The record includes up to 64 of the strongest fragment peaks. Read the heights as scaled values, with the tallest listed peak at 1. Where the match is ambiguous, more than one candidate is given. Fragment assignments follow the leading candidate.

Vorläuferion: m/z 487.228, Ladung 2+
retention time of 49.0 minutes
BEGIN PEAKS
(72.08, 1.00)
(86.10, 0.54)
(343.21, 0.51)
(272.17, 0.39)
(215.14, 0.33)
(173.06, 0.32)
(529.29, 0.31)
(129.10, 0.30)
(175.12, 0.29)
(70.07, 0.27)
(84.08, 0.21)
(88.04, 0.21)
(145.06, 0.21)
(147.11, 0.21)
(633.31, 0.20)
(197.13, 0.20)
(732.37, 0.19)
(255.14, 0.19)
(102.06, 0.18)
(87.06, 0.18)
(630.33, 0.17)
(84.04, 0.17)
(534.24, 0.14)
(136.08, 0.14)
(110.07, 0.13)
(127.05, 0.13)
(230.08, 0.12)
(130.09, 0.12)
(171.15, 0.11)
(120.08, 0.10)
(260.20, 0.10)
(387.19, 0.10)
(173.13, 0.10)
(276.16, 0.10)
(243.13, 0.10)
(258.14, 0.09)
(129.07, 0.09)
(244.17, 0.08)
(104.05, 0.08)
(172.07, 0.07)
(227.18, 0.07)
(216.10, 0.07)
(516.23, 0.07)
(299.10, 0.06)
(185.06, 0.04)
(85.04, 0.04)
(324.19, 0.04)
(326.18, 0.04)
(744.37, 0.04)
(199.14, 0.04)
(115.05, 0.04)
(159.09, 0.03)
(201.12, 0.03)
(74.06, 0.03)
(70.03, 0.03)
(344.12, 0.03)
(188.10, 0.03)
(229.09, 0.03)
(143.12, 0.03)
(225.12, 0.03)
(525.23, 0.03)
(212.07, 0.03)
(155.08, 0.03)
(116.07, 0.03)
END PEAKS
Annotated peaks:
* 175.12 = y(1)
* 272.17 = y(2)
* 343.21 = y(3)
* 529.29 = y(4)
* 630.33 = y(5)
* 744.37 = y(6)
* 173.06 = b(2)
* 230.08 = b(3)
* 344.12 = b(4)
* 255.14 = y(2)-NH3
* 326.18 = y(3)-NH3
* 212.07 = b(3)-H2O
* 88.04 = a(1)
* 145.06 = a(2)
* 229.09 = internal-GGN
* 70.07 = immonium P
* 74.06 = immonium T
* 87.06 = immonium N
* 159.09 = immonium W
Best hit: DGGNTWAPR, probability 99%
Chemical formula: C41H60N14O14; Intensity explained: 36%

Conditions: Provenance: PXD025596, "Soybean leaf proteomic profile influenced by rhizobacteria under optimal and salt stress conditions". In terms of species, the sample is from Glycine max. The proteins were cleaved with trypsin. These spectra were measured on Q Exactive HF.